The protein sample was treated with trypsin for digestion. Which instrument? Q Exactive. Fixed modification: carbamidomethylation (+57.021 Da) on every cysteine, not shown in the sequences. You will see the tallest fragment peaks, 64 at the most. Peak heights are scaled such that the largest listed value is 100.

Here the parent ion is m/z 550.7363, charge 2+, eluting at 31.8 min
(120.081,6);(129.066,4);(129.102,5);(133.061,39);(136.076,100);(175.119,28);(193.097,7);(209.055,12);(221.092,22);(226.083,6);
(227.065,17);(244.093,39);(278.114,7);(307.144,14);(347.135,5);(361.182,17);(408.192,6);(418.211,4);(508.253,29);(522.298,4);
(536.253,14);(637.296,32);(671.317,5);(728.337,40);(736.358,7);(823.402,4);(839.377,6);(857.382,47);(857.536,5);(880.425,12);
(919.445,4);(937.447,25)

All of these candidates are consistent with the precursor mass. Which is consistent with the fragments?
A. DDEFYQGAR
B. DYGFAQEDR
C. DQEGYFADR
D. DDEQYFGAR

DQEGYFADR, listed as C. Tally of matched b and y ions: 1 for A, 1 for B, 7 for C and 1 for D.

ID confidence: 0.99
Matched peaks:
* 120.081 = imm F
* 136.076 = imm Y
* 175.119 = y1
* 193.097 = int. GY-CO
* 221.092 = int. GY
* 226.083 = b2-H2O
* 227.065 = b2-NH3
* 244.093 = b2
* 361.182 = y3
* 508.253 = y4
* 671.317 = y5
* 728.337 = y6
* 839.377 = y7-H2O
* 857.382 = y7